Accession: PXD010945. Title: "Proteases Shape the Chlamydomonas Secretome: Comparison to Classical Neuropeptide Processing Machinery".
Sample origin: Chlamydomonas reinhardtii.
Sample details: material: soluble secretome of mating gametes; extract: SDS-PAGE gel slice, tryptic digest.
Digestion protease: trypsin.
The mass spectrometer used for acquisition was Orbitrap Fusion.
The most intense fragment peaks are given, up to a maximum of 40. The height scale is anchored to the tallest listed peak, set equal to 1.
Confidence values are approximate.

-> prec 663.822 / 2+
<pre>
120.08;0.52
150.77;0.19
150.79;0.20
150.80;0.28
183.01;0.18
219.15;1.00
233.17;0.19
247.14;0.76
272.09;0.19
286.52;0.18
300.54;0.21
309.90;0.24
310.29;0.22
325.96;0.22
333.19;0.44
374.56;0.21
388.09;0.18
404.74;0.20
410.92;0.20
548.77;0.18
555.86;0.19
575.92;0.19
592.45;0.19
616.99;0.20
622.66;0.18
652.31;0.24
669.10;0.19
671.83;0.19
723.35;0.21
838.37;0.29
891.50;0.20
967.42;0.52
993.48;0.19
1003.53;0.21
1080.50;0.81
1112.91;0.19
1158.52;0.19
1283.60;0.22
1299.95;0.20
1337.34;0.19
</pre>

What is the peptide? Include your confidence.
VFLEDAGFDWK
P(correct): 99%

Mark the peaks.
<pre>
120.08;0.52 imm F
150.77;0.19 none
150.79;0.20 none
150.80;0.28 none
183.01;0.18 none
219.15;1.00 a(2)
233.17;0.19 none
247.14;0.76 b(2)
272.09;0.19 none
286.52;0.18 none
300.54;0.21 none
309.90;0.24 none
310.29;0.22 none
325.96;0.22 none
333.19;0.44 y(2)
374.56;0.21 none
388.09;0.18 none
404.74;0.20 none
410.92;0.20 none
548.77;0.18 none
555.86;0.19 none
575.92;0.19 none
592.45;0.19 none
616.99;0.20 none
622.66;0.18 none
652.31;0.24 y(5)
669.10;0.19 none
671.83;0.19 none
723.35;0.21 y(6)
838.37;0.29 y(7)
891.50;0.20 none
967.42;0.52 y(8)
993.48;0.19 none
1003.53;0.21 none
1080.50;0.81 y(9)
1112.91;0.19 none
1158.52;0.19 none
1283.60;0.22 none
1299.95;0.20 none
1337.34;0.19 none
</pre>

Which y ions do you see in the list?
y2, y5, y6, y7, y8 and y9.